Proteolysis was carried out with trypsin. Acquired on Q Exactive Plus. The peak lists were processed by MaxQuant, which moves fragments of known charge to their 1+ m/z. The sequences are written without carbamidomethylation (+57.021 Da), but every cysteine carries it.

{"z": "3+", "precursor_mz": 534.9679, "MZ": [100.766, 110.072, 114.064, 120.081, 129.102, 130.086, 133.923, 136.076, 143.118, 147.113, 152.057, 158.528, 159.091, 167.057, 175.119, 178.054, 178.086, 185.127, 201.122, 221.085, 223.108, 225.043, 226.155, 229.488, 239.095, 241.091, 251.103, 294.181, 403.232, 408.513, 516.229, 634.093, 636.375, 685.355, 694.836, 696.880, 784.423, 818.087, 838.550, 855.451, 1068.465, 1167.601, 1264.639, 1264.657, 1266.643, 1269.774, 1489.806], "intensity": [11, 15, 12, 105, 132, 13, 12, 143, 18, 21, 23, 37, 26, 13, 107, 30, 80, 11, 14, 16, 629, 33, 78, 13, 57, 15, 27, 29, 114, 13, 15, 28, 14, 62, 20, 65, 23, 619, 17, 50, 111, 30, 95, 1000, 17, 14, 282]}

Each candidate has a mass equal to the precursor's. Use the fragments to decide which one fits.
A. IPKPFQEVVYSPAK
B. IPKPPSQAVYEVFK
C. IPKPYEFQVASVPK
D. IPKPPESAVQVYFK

Candidate B: IPKPPSQAVYEVFK. Counting the matched b and y ions gives 5 for A, 8 for B, 5 for C and 6 for D.

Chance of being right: 0.99
Annotated peaks:
147.113: y1
294.181: y2
685.355: y5
784.423: y6
1167.601: y10
1264.657: y11
696.880: y12²⁺
1489.806: y13
129.102: y1-H2O
130.086: y1-NH3
226.155: int(PK)
120.081: immonium F
136.076: immonium Y